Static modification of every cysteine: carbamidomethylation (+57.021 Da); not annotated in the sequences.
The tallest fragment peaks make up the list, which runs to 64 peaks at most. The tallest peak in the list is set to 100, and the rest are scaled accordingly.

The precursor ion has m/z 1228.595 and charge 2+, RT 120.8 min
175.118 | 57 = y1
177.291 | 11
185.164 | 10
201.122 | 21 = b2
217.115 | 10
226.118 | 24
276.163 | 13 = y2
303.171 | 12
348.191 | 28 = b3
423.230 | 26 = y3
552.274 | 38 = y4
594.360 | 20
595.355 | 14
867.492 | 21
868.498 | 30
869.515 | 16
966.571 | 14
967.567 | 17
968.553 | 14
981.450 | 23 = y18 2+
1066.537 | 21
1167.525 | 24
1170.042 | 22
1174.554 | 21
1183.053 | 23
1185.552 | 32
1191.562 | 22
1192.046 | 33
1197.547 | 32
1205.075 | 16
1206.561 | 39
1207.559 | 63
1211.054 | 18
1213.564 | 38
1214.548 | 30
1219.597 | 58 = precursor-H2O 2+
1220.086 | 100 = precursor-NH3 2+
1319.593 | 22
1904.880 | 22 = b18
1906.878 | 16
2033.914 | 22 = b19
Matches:
* SLFFPQISILGTSMGSSEEFTR with a sodium ion in place of a proton (+21.982 Da) (unlocalised): about even
Neutral mass: 2455.175 Da

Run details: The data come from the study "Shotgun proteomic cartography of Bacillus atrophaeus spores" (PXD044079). Derived from Bacillus atrophaeus ATCC 9372. Experimental condition: strain: ATCC 9372; material: spores; extract: SDS-PAGE single band, trypsin digest. Digestion protease: trypsin. Tandem mass spectra were obtained on Q Exactive HF.